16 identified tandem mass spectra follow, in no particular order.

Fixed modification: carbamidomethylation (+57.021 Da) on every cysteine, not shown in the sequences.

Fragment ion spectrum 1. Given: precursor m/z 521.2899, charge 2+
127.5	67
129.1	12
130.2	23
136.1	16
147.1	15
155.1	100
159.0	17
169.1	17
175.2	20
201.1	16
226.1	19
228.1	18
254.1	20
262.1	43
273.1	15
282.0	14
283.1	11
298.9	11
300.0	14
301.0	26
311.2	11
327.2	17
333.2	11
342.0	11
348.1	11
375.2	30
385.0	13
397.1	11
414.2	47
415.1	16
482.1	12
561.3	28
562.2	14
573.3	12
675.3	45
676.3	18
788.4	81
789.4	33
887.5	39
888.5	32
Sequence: GPVLNWIDK
Match confidence: 99%
Mods: none
Molecular formula: C49H76N12O13
Calculated mass: 1040.5655 Da
Protein: GmrSD restriction endonucleases N-terminal domain-containing protein (Tery_4676, Q10VT2)
Residues: 199-207
Annotation:
147.1,y1+
262.1,y2+
375.2,y3+
561.3,y4+
675.3,y5+
788.4,y6+
887.5,y7+
155.1,b2+
254.1,b3+
129.1,y1-H2O+
226.1,a3+
159.0,imm(W)
676.3,y5+ iso1
789.4,y6+ iso1

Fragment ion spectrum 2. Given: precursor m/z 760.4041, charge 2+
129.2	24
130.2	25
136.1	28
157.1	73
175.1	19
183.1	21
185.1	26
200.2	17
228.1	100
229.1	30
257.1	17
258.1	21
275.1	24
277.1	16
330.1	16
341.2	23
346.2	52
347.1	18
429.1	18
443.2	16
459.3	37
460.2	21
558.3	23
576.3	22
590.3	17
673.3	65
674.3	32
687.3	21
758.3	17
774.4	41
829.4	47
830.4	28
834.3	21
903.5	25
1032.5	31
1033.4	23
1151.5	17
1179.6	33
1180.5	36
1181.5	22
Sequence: GVALFEESEVLAQK
Match confidence: 99%
Mods: none
Molecular formula: C68H110N16O23
Calculated mass: 1518.7930 Da
Protein: DUF3086 domain-containing protein (Tery_3051, Q10ZX5)
Residues: 328-341
Annotation:
275.1,y2+
346.2,y3+
459.3,y4+
558.3,y5+
687.3,y6+
774.4,y7+
903.5,y8+
1032.5,y9+
1179.6,y10+
590.3,y10++
157.1,b2+
228.1,b3+
341.2,b4+
257.1,y2-H2O+
258.1,y2-NH3+
443.2,y8-H2O++
200.2,a3+
129.2,a2+ or y1-H2O+
1033.4,y9+ iso1

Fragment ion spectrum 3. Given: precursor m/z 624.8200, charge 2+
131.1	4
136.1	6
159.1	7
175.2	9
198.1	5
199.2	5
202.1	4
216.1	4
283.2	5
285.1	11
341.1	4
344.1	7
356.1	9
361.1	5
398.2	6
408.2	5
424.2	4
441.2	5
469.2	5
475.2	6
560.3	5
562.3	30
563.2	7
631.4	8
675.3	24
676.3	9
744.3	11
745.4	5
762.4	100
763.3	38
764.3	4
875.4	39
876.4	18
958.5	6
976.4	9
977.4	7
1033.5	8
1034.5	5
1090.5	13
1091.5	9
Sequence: ASGGTLSLSNWR
Match confidence: 99%
Mods: none
Molecular formula: C53H85N17O18
Calculated mass: 1247.6258 Da
Protein: Glycosyl hydrolase-like 10 domain-containing protein (Tery_2822, Q110S6)
Residues: 259-270
Annotation:
175.2,y1+
361.1,y2+
475.2,y3+
562.3,y4+
675.3,y5+
762.4,y6+
875.4,y7+
976.4,y8+
1033.5,y9+
1090.5,y10+
216.1,b3+
344.1,y2-NH3+
744.3,y6-H2O+
958.5,y8-H2O+
198.1,b3-H2O+
356.1,b5-H2O+
469.2,b6-H2O+
131.1,a2+
563.2,y4+ iso1
676.3,y5+ iso1
763.3,y6+ iso1
876.4,y7+ iso1
977.4,y8+ iso1
1034.5,y9+ iso1
1091.5,y10+ iso1

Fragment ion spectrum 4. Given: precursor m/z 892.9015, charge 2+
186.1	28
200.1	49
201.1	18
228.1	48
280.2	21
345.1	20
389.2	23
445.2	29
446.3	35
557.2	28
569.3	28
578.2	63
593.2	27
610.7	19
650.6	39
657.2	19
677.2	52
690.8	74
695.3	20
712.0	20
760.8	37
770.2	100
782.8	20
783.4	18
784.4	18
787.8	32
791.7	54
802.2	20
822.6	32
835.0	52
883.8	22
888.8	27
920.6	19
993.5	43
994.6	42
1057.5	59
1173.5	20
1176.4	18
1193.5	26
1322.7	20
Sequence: NLGCFGDGGMVVTSDQK
Match confidence: 90%
Mods: only the fixed ones
Molecular formula: C73H117N21O27S2
Calculated mass: 1783.7869 Da
Protein: DegT/DnrJ/EryC1/StrS aminotransferase (Tery_2694, Q111E1)
Residues: 189-205
Annotation:
578.2,y5+
677.2,y6+
1193.5,y12+
228.1,b2+
445.2,b4+
200.1,a2+
883.8,p-H2O++

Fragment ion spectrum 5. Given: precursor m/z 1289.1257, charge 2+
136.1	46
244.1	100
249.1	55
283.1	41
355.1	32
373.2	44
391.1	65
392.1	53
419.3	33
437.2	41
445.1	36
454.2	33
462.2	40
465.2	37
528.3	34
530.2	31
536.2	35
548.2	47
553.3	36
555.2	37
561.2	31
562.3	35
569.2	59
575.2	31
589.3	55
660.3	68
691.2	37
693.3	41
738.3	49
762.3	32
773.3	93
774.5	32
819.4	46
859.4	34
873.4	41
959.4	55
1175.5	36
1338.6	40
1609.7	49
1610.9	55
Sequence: YLDQFAVMGTIYSESVLATDEPK
Match confidence: 99%
Mods: none
Molecular formula: C116H177N25O39S
Calculated mass: 2576.2356 Da
Protein: Phosphate acyltransferase (plsX, Q114K1)
Residues: 157-179
Annotation:
244.1,y2+
373.2,y3+
589.3,y5+
660.3,y6+
773.3,y7+
959.4,y9+
1175.5,y11+
1338.6,y12+
1609.7,y15+
738.3,b6+
819.4,b7-H2O+
249.1,a2+
774.5,y7+ iso1
1610.9,y15+ iso1

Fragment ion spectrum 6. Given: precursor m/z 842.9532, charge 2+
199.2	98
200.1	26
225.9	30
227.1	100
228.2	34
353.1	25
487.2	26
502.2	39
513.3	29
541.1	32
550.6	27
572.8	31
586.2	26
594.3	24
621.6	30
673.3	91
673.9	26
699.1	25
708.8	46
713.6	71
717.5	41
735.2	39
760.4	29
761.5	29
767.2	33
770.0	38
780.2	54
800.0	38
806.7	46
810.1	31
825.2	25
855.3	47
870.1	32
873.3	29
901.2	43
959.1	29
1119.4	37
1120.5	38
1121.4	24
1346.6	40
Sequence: ILLPETEESPTAGTVK
Match confidence: 90%
Mods: none
Molecular formula: C74H125N17O27
Calculated mass: 1683.8931 Da
Protein: Nucleoside permease (Tery_0332, Q119L8)
Residues: 209-224
Annotation:
673.3,y7+
760.4,y8+
1119.4,y11+
227.1,b2+
199.2,a2+

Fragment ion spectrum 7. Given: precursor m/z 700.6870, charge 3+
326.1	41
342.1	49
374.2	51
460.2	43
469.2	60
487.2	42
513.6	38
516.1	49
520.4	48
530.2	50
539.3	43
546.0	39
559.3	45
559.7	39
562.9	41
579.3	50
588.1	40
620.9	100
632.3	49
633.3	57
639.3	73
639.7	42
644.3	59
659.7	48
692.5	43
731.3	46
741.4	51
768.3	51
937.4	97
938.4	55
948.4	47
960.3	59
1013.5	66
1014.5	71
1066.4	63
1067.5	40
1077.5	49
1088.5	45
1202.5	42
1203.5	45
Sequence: IGCNVQIINKDNVEEAQR
Match confidence: 90%
Mods: only the fixed ones
Molecular formula: C86H146N28O31S
Calculated mass: 2099.0430 Da
Protein: Glucose-1-phosphate adenylyltransferase (Tery_4395, Q10WJ1)
Residues: 385-402
Annotation:
374.2,y3+
632.3,y5+
731.3,y6+
960.3,y8+
1088.5,y9+
1202.5,y10+

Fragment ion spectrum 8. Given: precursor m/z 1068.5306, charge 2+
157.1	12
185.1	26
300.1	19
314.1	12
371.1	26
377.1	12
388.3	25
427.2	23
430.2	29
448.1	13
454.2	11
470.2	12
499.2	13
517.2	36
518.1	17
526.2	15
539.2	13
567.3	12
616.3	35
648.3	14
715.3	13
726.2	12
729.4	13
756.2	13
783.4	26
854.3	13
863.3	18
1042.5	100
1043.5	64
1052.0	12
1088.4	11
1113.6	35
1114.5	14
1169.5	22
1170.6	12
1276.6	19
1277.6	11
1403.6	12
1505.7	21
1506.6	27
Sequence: IAIDAM[+15.9949]GGDYAPSEIVEGAIK
Match confidence: 90%
Mods: oxidation on M6
Molecular formula: C93H150N22O33S
Calculated mass: 2135.0456 Da
Protein: Phosphate acyltransferase (plsX, Q114K1)
Residues: 8-28
Annotation:
388.3,y4+
517.2,y5+
616.3,y6+
729.4,y7+
1042.5,y10+
1113.6,y11+
1276.6,y12+
1505.7,y15+
185.1,b2+
314.1,y3-NH3+
371.1,y4-NH3+
499.2,y5-H2O+
157.1,a2+
1043.5,y10+ iso1
1114.5,y11+ iso1
1277.6,y12+ iso1

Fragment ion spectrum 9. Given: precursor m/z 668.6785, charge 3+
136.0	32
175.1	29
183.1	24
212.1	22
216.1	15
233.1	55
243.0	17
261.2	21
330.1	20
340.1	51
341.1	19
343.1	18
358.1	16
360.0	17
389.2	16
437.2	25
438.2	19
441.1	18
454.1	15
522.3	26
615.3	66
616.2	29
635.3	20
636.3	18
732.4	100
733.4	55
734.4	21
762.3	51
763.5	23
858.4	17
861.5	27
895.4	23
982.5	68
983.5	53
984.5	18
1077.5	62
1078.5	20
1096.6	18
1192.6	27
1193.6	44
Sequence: [+42.0106]-TSQNPNQPISYPIFTVR
Match confidence: 90%
Mods: acetylation on the N-terminus
Molecular formula: C90H138N24O28
Calculated mass: 2003.0112 Da
Protein: Cytochrome b559 subunit beta (psbF, Q10YS9)
Residues: 2-18
Annotation:
175.1,y1+
522.3,y4+
635.3,y5+
732.4,y6+
895.4,y7+
982.5,y8+
1192.6,y10+
358.1,y3-NH3+
136.0,imm(Y)
733.4,y6+ iso1
983.5,y8+ iso1

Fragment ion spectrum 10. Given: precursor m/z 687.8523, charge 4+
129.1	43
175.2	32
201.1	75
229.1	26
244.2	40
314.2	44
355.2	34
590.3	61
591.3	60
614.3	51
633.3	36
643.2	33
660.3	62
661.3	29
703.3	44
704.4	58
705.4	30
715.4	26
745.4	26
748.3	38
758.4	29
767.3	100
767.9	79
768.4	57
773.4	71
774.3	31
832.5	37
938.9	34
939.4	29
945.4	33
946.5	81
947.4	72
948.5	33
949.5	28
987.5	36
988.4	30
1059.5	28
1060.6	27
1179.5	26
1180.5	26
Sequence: KWACNLVDLDPEKTESFTLEKPK
Match confidence: 90%
Mods: only the fixed ones
Molecular formula: C123H194N30O39S
Calculated mass: 2747.3840 Da
Protein: Signal peptide peptidase A. Serine peptidase. MEROPS family S49 (Tery_2494, Q111X3)
Residues: 211-233
Annotation:
244.2,y2+
614.3,y5+
715.4,y6+
949.5,y8+
1179.5,y10+
590.3,y10++
767.3,y13++
938.9,y16++
660.3,b5+
773.4,b6+
987.5,b8+
129.1,y1-H2O+
758.4,y13-H2O++
643.2,b5-NH3+
745.4,a6+
1059.5,b18-NH3++ or b18-H2O++
661.3,b5+ iso1
774.3,b6+ iso1

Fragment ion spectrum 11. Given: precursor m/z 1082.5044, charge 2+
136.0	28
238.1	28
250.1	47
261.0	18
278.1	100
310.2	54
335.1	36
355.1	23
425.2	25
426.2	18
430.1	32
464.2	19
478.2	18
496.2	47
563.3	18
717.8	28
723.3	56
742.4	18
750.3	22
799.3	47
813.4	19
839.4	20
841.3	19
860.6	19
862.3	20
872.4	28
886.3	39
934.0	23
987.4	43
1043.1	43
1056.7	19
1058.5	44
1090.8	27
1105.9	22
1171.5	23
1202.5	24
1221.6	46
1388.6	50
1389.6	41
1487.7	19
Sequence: NYGSPGTVGCIATYNIADYK
Match confidence: 99%
Mods: only the fixed ones
Molecular formula: C95H142N24O32S
Calculated mass: 2162.9943 Da
Protein: Lysozyme (Tery_4180, Q10X39)
Residues: 369-388
Annotation:
310.2,y2+
425.2,y3+
496.2,y4+
723.3,y6+
886.3,y7+
987.4,y8+
1058.5,y9+
1171.5,y10+
1388.6,y12+
1487.7,y13+
872.4,y16++
278.1,b2+
335.1,b3+
478.2,y4-H2O+
261.0,b2-NH3+
250.1,a2+
136.0,imm(Y)
1389.6,y12+ iso1

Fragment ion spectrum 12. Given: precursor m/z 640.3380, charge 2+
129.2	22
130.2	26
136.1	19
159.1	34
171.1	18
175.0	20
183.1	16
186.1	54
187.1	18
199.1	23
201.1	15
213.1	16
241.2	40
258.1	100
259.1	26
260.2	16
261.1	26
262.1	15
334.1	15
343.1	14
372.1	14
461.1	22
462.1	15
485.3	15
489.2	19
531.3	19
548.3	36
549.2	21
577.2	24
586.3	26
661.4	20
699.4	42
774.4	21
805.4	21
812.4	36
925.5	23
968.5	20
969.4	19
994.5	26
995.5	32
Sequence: WVGYLLSAENK
Match confidence: 99%
Mods: none
Molecular formula: C60H90N14O17
Calculated mass: 1278.6608 Da
Protein: dTDP-4-dehydrorhamnose 3,5-epimerase (Tery_1346, Q116B4)
Residues: 97-107
Annotation:
261.1,y2+
461.1,y4+
548.3,y5+
661.4,y6+
774.4,y7+
994.5,y9+
343.1,b3+
372.1,y3-H2O+
258.1,a2+
136.1,imm(Y)

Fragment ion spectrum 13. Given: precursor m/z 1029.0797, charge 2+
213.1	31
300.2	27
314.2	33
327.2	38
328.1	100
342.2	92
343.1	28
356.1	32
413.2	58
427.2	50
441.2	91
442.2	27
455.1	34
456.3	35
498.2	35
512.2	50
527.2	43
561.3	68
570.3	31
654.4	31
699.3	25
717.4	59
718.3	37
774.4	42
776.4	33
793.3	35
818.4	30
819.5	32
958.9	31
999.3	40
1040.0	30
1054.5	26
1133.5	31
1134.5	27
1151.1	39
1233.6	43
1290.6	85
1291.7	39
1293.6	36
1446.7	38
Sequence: VDILVAGVGTGGTVTGVAETIK
Match confidence: 90%
Mods: none
Molecular formula: C90H157N23O31
Calculated mass: 2056.1416 Da
Protein: Cysteine synthase (Tery_1235, Q116I9)
Residues: 174-195
Annotation:
561.3,y5+
717.4,y7+
818.4,y8+
1233.6,y13+
1290.6,y14+
1446.7,y16+
328.1,b3+
441.2,b4+
699.3,y7-H2O+
300.2,a3+
413.2,a4+
442.2,b4+ iso1
1291.7,y14+ iso1

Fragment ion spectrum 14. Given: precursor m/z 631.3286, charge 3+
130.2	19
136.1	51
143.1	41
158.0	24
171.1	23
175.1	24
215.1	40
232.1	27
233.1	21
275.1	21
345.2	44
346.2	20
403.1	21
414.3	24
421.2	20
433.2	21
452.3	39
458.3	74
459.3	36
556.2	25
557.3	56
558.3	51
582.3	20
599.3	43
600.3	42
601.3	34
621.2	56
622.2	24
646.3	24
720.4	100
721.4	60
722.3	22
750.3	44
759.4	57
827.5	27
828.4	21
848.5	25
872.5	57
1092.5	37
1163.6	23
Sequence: ELTQQGINCQYVLIGR
Match confidence: 99%
Mods: only the fixed ones
Molecular formula: C81H134N24O26S
Calculated mass: 1890.9622 Da
Protein: ATP synthase gamma chain (atpG, Q112Z7)
Residues: 107-122
Annotation:
175.1,y1+
232.1,y2+
345.2,y3+
458.3,y4+
557.3,y5+
720.4,y6+
848.5,y7+
158.0,y1-NH3+
582.3,b5-H2O+
215.1,a2+
136.1,imm(Y)
721.4,y6+ iso1

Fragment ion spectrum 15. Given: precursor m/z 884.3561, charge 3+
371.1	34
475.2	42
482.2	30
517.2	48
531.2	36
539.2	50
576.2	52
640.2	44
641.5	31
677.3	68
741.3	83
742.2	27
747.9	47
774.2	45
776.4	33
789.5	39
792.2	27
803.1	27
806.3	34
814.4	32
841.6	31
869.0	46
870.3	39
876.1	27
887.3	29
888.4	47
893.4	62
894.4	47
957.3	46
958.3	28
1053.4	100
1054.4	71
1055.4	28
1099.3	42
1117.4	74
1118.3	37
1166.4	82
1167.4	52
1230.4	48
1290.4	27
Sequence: LDSSNPSADCCTILCSETTGCM[+15.9949]R
Match confidence: 99%
Mods: oxidation on M22
Molecular formula: C100H167N31O43S5
Calculated mass: 2650.0438 Da
Protein: OpcA protein (Tery_0685, Q118F2)
Residues: 364-386
Annotation:
482.2,y3+
539.2,y4+
640.2,y5+
741.3,y6+
371.1,y6++
870.3,y7+
957.3,y8+
1117.4,y9+
1230.4,y10+
803.1,y13++
517.2,b5+
887.3,b9+
1290.4,b12-H2O+
742.2,y6+ iso1
958.3,y8+ iso1
1118.3,y9+ iso1

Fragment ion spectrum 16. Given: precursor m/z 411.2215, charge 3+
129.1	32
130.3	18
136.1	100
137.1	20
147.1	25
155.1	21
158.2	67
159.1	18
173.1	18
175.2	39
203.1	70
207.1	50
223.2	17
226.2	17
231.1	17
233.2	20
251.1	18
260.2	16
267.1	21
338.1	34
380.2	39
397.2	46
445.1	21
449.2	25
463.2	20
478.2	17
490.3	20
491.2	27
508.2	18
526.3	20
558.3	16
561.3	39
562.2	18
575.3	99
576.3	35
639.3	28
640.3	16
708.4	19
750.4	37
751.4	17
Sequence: MVAYQLEHIK
Match confidence: 99%
Mods: none
Molecular formula: C56H90N14O15S
Calculated mass: 1230.6431 Da
Protein: Peptidase M16C associated (Tery_1179, Q116N7)
Residues: 31-40
Annotation:
147.1,y1+
260.2,y2+
397.2,y3+
526.3,y4+
639.3,y5+
231.1,b2+
129.1,y1-H2O+
508.2,y4-H2O+
203.1,a2+
136.1,imm(Y)

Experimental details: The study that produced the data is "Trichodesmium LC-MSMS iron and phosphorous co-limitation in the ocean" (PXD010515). Source organism: Trichodesmium erythraeum IMS101. Sample details: strain: IMS101. The digestion used trypsin. Run on Orbitrap Fusion. MS2 resolution: low (0.5 m/z tolerance).